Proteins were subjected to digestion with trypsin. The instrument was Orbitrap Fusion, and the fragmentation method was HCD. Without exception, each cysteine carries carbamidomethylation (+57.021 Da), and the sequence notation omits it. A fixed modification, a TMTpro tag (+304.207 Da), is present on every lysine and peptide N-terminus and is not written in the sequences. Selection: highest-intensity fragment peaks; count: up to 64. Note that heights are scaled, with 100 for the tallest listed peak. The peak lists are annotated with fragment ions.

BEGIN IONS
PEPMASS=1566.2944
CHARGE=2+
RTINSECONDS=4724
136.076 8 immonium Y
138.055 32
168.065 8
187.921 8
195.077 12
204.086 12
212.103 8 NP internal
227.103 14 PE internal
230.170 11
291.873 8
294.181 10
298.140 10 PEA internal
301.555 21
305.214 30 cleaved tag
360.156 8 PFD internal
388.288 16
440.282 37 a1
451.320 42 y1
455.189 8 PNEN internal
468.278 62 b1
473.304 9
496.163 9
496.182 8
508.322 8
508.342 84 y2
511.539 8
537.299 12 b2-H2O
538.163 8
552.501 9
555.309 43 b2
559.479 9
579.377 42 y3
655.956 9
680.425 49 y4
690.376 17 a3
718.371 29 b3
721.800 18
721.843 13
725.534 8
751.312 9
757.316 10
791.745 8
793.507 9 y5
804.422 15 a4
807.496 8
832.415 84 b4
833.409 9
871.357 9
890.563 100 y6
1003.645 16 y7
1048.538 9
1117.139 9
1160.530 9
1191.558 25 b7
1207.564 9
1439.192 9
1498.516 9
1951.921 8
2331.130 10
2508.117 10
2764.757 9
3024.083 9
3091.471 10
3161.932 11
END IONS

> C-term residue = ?
It is lysine (K).

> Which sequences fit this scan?
YSYNPFDGPNENPEAELPLTAGK (99%)

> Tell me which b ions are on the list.
b1, b2, b3, b4 and b7.

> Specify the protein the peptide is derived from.
RIMS-binding protein 2 (Rimbp2, Q9JIR1), residues 173 to 195.

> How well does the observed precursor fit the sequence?
Theoretical m/z = 1566.2945, thus error = -0.1 ppm.

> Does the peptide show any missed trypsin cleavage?
Missed cleavages: none.